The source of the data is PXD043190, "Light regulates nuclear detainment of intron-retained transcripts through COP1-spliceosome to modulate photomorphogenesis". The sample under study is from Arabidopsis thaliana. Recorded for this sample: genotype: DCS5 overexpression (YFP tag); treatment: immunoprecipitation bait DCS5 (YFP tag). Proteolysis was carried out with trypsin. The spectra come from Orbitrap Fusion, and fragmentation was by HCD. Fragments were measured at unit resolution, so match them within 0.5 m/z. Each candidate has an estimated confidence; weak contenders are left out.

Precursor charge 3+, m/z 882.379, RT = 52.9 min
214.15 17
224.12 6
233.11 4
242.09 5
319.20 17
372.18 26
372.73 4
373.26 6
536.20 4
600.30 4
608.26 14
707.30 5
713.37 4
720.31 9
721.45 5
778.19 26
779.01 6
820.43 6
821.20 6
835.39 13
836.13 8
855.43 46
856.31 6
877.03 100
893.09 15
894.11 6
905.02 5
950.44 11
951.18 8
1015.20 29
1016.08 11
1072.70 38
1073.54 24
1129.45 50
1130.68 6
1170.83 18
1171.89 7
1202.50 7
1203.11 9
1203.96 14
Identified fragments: y21(2+) 1129.45, b15(2+) 855.43, y20(2+) 1072.70, y19(2+) 1015.20, b3-17 372.18, y15(2+) 778.19, a2 214.15, y3 319.20, y17(2+) 893.09, y6 608.26, y16(2+) 835.39, y18(2+) 950.44, y14(2+) 720.31, y22(2+) 1202.50, y8 820.43, b2-18 224.12, y7 707.30, b2 242.09, b5-17 600.30
Top candidate: QLM[Oxidation]LDEDDDDRFGGSDLVSSDGSR (0.99)
Chemical formula: C105H165N31O47S
Share of listed intensity explained: 57%
Backbone bonds with an ion: 14 of 23
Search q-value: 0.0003
Observed mass: 2644.115 Da
Stretches of unproven order: Q1-L2, R11-S15, S19-D21, G22-R24